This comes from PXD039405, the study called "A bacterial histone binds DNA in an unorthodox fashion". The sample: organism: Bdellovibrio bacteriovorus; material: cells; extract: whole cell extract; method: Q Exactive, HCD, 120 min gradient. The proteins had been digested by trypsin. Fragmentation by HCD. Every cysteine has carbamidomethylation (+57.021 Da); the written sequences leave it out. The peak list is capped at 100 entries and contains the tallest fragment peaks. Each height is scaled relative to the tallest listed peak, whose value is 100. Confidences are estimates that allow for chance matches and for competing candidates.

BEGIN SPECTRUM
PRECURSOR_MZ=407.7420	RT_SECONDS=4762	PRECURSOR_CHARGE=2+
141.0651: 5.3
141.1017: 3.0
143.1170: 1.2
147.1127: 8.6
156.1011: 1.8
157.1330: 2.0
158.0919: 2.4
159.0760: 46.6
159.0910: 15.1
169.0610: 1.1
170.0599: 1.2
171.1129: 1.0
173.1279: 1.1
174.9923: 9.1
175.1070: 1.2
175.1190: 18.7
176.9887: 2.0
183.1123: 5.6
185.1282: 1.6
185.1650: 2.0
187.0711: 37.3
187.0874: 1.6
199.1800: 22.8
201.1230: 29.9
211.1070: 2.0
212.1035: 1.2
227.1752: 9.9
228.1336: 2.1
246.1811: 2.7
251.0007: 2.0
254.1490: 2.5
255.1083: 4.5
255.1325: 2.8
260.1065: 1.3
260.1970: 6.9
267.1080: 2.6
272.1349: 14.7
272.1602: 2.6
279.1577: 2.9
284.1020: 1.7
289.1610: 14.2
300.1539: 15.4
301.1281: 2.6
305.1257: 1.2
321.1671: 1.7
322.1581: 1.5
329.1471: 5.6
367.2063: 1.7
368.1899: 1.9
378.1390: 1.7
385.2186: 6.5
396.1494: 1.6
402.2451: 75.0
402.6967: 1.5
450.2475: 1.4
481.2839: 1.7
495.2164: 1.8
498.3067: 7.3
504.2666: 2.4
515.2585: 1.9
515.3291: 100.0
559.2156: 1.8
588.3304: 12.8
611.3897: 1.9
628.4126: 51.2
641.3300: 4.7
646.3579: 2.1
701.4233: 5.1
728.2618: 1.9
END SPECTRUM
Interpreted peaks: {"175.1190": "y1+ +R", "289.1610": "y2+ +N", "402.2451": "y3+ +L", "515.3291": "y4+ +L", "628.4126": "y5+ +L", "187.0711": "b2+ +DA", "300.1539": "b3+ +L", "158.0919": "y1-NH3+", "272.1349": "y2-NH3+", "385.2186": "y3-NH3+", "498.3067": "y4-NH3+", "611.3897": "y5-NH3+", "169.0610": "b2-H2O+", "159.0760": "a2+", "272.1602": "a3+", "157.1330": "int. AL-CO", "185.1282": "int. AL", "199.1800": "int. LL-CO", "227.1752": "int. LL", "228.1336": "int. LN"}
Top hit: DALLLNR (confidence 0.99)
Modified residues: none
Chemical formula: C35H63N11O11
Monoisotopic mass: 813.4709 Da
Intensity explained: 71%
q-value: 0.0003
Taxon: Bdellovibrio bacteriovorus